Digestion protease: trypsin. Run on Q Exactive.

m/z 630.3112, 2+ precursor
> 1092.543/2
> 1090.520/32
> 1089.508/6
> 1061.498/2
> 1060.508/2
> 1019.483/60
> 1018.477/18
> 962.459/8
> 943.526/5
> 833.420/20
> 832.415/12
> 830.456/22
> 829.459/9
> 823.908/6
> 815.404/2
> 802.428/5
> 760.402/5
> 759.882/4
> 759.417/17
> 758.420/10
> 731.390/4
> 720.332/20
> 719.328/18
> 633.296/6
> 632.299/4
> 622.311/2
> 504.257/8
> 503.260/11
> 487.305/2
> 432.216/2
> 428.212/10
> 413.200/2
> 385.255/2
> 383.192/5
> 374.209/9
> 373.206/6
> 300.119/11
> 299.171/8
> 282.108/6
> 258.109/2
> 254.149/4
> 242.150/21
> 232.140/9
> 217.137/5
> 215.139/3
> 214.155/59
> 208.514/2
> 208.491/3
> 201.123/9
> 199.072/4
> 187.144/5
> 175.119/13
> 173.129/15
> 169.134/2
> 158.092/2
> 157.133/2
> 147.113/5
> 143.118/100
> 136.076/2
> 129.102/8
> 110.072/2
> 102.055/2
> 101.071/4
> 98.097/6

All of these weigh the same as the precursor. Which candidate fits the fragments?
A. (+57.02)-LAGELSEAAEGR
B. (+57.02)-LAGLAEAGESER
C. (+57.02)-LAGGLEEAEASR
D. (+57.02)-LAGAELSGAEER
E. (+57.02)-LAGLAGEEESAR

Selected: A, (+57.02)-LAGELSEAAEGR.

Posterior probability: 85%
Fragment matches: {"102.06": "Imm-E", "143.12": "a1", "158.09": "y1-NH3", "173.13": "int(LS-CO)", "175.12": "y1", "201.12": "int(LS)", "214.16": "a2", "232.14": "y2", "242.15": "b2", "258.11": "int(AGE)", "299.17": "b3", "428.21": "b4", "432.22": "y4", "503.26": "y5", "632.30": "y6", "719.33": "y7", "832.42": "y8", "1018.48": "y10", "1089.51": "y11"}